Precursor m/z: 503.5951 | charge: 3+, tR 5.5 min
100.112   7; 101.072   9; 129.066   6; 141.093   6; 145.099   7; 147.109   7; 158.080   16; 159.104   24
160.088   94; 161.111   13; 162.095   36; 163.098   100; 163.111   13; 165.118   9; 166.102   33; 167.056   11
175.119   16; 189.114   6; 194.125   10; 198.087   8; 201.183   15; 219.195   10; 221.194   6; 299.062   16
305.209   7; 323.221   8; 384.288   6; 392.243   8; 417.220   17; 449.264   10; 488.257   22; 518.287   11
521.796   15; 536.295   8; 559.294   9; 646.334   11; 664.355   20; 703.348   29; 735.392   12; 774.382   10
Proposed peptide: [iTRAQ8plex]-SGSQAAGSAAGGQR 0.99
Elemental formula: C52[13C]7H101N22[15N]O23
Bonds covered: 10 of 13
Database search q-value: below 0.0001
Precursor neutral mass: 1507.763 Da
Order not shown by the fragments: G7-S8, G11-Q13
What each peak is:
100.112   7 unassigned; 101.072   9 Imm-Q; 129.066   6 unassigned; 141.093   6 unassigned; 145.099   7 unassigned; 147.109   7 unassigned; 158.080   16 unassigned; 159.104   24 unassigned
160.088   94 unassigned; 161.111   13 unassigned; 162.095   36 unassigned; 163.098   100 unassigned; 163.111   13 unassigned; 165.118   9 unassigned; 166.102   33 unassigned; 167.056   11 unassigned
175.119   16 y1; 189.114   6 unassigned; 194.125   10 unassigned; 198.087   8 unassigned; 201.183   15 unassigned; 219.195   10 unassigned; 221.194   6 unassigned; 299.062   16 unassigned
305.209   7 unassigned; 323.221   8 unassigned; 384.288   6 unassigned; 392.243   8 b1; 417.220   17 y4; 449.264   10 b2; 488.257   22 y5; 518.287   11 b3-H2O
521.796   15 unassigned; 536.295   8 b3; 559.294   9 y6; 646.334   11 unassigned; 664.355   20 b4; 703.348   29 y8; 735.392   12 b5; 774.382   10 y9

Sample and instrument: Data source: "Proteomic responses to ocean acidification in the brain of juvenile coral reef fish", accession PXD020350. Species: Acanthochromis polyacanthus. Sample conditions: material: whole brain; time: juvenile, 5 weeks old; extract: protein, tryptic peptides, SCX fractionated; mixed channels: control and elevated CO2 (short-term, long-term, inter-generational) for sensitive and tolerant parental phenotypes. Protein cleavage by trypsin. Spectra were acquired on Q Exactive HF.